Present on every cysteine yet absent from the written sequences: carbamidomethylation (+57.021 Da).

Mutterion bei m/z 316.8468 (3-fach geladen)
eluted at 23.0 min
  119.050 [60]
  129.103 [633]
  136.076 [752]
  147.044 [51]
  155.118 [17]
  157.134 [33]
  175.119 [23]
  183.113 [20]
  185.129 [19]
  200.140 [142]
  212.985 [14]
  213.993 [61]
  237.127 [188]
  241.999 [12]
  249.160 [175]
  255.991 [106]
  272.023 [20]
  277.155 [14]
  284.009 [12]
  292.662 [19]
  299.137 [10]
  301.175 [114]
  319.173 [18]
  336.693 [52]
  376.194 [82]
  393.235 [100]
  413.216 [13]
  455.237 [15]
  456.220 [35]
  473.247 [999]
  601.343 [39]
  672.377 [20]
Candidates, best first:
1. YLAKPGGSR (99%)
Calculated mass: 947.5189 Da; Precursor mass error: -0.3 ppm; Share of listed intensity explained: 74%; Bonds covered: 7 of 8; From protein: Protocadherin-12 (PCDH12, Q9NPG4); Protein positions: 985-993; Order taken from the database: G7-S8
Peak identities:
imm. Y	136.076
int(LA-CO)	157.134
y1	175.119
int(LA)	185.129
int(AK)	200.140
y5 2+	237.127
a2	249.160
b2	277.155
y6-NH3 2+	292.662
int(PGGS)	299.137
y6 2+	301.175
y3	319.173
y7 2+	336.693
y4	376.194
y8 2+	393.235
y5-H2O	455.237
y5-NH3	456.220
y5	473.247
y6	601.343
y7	672.377

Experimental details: The specimen is from Homo sapiens. The proteins had been digested by trypsin. Fragmentation mode: HCD.